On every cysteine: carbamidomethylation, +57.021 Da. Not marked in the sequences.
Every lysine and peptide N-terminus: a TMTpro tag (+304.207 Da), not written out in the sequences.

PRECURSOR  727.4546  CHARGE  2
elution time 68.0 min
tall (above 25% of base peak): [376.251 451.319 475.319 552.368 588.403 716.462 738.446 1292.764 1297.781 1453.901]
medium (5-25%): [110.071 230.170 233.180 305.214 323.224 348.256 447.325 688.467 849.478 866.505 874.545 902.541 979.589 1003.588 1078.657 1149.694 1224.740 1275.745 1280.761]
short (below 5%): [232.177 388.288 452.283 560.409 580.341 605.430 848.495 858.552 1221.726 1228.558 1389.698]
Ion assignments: 451.319 is y1 +K; 552.368 is y2 +T; 738.446 is y3 +W; 866.505 is y4 +Q; 979.589 is y5 +L; 1078.657 is y6 +V; 376.251 is b1 +A; 475.319 is b2 +V; 588.403 is b3 +L; 716.462 is b4 +Q; 902.541 is b5 +W; 1003.588 is b6 +T; 848.495 is y4-H2O; 849.478 is y4-NH3; 348.256 is a1; 447.325 is a2; 560.409 is a3; 688.467 is a4; 874.545 is a5; 1453.901 is parent; 305.214 is intact tag
Peptide call: AVLQWTK, 0.99
Chemical formula: C56[13C]14H114N12[15N]4O16
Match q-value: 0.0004
Source protein: ERO1-like protein alpha (Ero1a, Q8R4A1)
Residues: 150-156
Species: Rattus norvegicus
Neutral mass: 1452.895 Da
Residues whose order the peaks leave open: none

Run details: The biological source of the sample is Rattus norvegicus. enzyme=trypsin. Instrument = Q Exactive HF.